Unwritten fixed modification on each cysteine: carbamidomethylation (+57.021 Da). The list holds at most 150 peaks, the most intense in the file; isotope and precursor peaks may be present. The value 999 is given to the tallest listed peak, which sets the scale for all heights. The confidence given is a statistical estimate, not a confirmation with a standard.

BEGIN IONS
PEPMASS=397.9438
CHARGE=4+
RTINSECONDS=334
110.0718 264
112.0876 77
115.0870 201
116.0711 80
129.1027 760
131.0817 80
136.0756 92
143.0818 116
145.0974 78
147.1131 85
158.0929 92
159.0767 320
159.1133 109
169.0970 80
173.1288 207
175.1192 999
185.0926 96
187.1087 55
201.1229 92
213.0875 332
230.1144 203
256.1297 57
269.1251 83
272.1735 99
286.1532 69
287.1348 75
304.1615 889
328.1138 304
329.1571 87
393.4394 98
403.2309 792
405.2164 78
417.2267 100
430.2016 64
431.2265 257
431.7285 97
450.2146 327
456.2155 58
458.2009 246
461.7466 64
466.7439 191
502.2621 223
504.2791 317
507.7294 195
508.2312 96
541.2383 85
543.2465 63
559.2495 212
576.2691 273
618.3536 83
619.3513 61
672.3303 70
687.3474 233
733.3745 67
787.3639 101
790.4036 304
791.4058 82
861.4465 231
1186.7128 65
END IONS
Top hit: GRDETKPDDATVER
Confidence: secure, 99%
Modified residues: none; Theoretical neutral mass: 1587.7489 Da; Matched intensity: 55%; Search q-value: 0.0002; Protein match: Uncharacterized protein (MXAN_2205, Q1DA96); Residues: 14-27; Protein's organism: Myxococcus xanthus; Precursor neutral mass: 1587.746 Da; Order not shown by the fragments: G1-D3, P7-D8
Ion assignments: 175.1192 -> y_1; 304.1615 -> y_2; 403.2309 -> y_3; 213.0875 -> internal PD; 450.2146 -> b_8²⁺; 504.2791 -> y_4; 328.1138 -> internal PDD; 458.2009 -> b_4; 687.3474 -> b_6; 559.2495 -> b_5; 173.1288 -> internal TV-CO; 507.7294 -> b_9²⁺; 787.3639 -> y_7-H2O; 393.4394 -> precursor-H2O⁴⁺; 508.2312 -> b_9²⁺ M+1; 185.0926 -> internal PD-CO; 158.0929 -> y_1-NH3; 201.1229 -> internal TV; 329.1571 -> b_3; 541.2383 -> b_5-H2O; 112.0876 -> immonium R-NH3; 287.1348 -> y_2-NH3; 672.3303 -> y_6-H2O; 286.1532 -> y_2-H2O; 543.2465 -> b_10²⁺

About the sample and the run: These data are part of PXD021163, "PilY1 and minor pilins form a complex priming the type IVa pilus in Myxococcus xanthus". Organism(s): Myxococcus xanthus DK 1622. Experimental condition: strain: DK1622 derivative. Digestion: trypsin. Instrument for these spectra: Q Exactive.